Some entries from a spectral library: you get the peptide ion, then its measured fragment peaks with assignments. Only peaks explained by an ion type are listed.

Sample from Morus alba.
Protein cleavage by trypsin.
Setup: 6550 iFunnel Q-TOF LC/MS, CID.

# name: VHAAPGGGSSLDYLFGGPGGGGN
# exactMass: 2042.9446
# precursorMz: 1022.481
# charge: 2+
peak|mass/charge|Abundance|ion
1|1529.738|29|b16
2|1472.719|56|b15
3|1325.645|26|b14
4|1049.492|26|b12
5|1013.971|34|parent-NH3²⁺
6|995.440|30|y11
7|956.451|28|b22²⁺
8|927.929|22|b21²⁺
9|832.391|17|y10
10|821.370|30|b10
11|719.307|54|y9
12|572.236|100|y8
13|515.218|86|y7
14|458.195|89|y6
15|379.206|94|b4
16|308.167|41|b3
17|304.125|54|y4
18|237.132|25|b2
19|190.079|25|y2
20|70.065|26|imm(P)
Estimated probability: 0.99

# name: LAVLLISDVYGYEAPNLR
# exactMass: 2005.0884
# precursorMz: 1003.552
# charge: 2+
peak|mass/charge|Abundance|ion
1|1496.719|40|y13
2|1383.644|30|y12
3|1365.651|12|y12-H2O
4|1296.610|23|y11
5|1082.525|39|y9
6|995.026|13|parent-NH3²⁺
7|924.573|19|b9
8|919.460|45|y8
9|862.428|22|y7
10|825.508|22|b8
11|699.370|24|y6
12|623.443|39|b6
13|570.337|34|y5
14|510.364|87|b5
15|499.294|43|y4
16|402.238|12|y3
17|397.276|100|b4
18|369.285|18|a4
19|314.206|11|int LIS
20|284.197|41|b3
21|227.175|20|int LL
22|185.126|31|b2
23|157.130|11|a2
24|86.095|12|imm(L/I)
25|72.078|32|imm(V)
Estimated probability: 0.99

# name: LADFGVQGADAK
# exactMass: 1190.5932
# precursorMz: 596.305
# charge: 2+
peak|mass/charge|Abundance|ion
1|1078.517|28|y11
2|1007.488|51|y10
3|892.441|22|y9
4|745.382|77|y8
5|688.358|15|y7
6|589.300|48|y6
7|587.305|16|parent-H2O²⁺
8|539.758|23|y11²⁺
9|461.233|37|y5
10|300.153|39|b3
11|218.147|45|y2
12|185.128|98|b2
13|157.131|48|a2
14|147.111|20|y1
15|120.082|22|imm(F)
16|101.070|14|imm(Q)
17|86.095|100|imm(L/I)
18|72.080|30|imm(V)
Estimated probability: 0.99